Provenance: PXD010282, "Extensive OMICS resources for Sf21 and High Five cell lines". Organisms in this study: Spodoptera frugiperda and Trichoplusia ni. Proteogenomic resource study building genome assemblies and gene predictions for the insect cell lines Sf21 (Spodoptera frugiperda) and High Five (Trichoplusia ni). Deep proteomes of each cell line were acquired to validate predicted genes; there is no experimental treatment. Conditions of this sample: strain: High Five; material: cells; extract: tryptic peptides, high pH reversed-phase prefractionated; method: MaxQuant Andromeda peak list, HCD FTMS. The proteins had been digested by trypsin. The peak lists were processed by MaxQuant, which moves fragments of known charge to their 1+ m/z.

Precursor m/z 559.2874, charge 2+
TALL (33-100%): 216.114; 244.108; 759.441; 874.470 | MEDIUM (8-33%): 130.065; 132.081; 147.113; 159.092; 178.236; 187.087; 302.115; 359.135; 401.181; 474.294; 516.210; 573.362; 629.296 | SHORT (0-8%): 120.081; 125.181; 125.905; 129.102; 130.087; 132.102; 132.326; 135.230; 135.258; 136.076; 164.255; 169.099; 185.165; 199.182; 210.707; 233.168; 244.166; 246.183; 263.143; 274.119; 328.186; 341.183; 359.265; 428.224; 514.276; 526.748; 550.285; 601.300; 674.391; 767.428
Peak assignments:
129.10	y1-H2O
130.09	y1-NH3
147.11	y1
159.09	imm. W
216.11	a2
244.11	b2
246.18	y2
274.12	int WD-CO
302.12	int WD
328.19	int VDI
359.14	b3
359.27	y3
401.18	int DWV
474.29	y4
516.21	int DWVD
550.29	precursor-H2O 2+
573.36	y5
759.44	y6
874.47	y7
Sequence: GWDWVDIVK
ID confidence: 99%
Lower-ranked matches: none close
PTMs: none | Chemical formula: C54H76N12O14 | Calculated monoisotopic mass: 1116.5604 Da | Precursor mass error: -0.1 ppm | Intensity explained: 73% | Backbone bonds with an ion: 7 of 8 | Order not shown by the fragments: G1-W2